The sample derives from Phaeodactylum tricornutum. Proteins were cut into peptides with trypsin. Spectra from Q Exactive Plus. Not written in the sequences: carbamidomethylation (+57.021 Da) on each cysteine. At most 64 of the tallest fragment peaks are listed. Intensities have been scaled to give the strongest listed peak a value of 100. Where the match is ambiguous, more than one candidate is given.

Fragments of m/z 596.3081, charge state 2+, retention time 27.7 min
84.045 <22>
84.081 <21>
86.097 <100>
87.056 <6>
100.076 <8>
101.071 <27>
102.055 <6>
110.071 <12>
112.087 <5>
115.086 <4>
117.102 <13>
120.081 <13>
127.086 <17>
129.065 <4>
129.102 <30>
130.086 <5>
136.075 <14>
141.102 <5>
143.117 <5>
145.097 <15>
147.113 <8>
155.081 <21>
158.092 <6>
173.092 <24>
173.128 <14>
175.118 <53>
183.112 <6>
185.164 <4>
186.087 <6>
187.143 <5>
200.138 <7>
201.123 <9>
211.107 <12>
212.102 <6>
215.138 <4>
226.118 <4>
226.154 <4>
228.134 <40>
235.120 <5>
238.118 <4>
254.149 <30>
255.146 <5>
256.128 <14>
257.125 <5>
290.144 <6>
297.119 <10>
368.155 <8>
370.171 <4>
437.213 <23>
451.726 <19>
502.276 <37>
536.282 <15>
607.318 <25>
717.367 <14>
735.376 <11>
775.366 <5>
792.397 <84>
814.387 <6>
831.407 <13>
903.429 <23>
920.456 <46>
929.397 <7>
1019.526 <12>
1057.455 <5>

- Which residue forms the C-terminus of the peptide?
  Arginine, symbol R.

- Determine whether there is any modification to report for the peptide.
  No.

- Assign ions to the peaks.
  y1 +R = 175.118; y2 +D = 290.144; y3 +F = 437.213; y4 +V = 536.282; y5 +A = 607.318; y6 +Q = 735.376; y7 +G = 792.397; y8 +Q = 920.456; y9 +V = 1019.526; b2 +AT = 173.092; y1-NH3 = 158.092; y6-H2O = 717.367; y7-NH3 = 775.366; y8-NH3 = 903.429; y8-H2O++ = 451.726; b2-H2O = 155.081; b3-H2O = 254.149; a2 = 145.097; internal TV-CO = 173.128; internal TV-H2O = 183.112; internal QG = 186.087; internal VQ-CO = 200.138; internal TV = 201.123; internal VQ = 228.134; internal GQA = 257.125; immonium Q-NH3 = 84.045; immonium Q = 101.071; immonium R-NH3 = 112.087; immonium F = 120.081

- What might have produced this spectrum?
  * ATVQGQAVFDR, 99%

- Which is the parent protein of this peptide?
  LSM12 anticodon-binding domain-containing protein (PTTT1_LOCUS2891, A0A8J9T4W1), residues 1 to 11.

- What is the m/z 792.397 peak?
  The peak at m/z 792.397 is y7: the last 7 residues (GQAVFDR), charge 1+.

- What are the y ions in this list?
  y1, y2, y3, y4, y5, y6, y7, y8 and y9.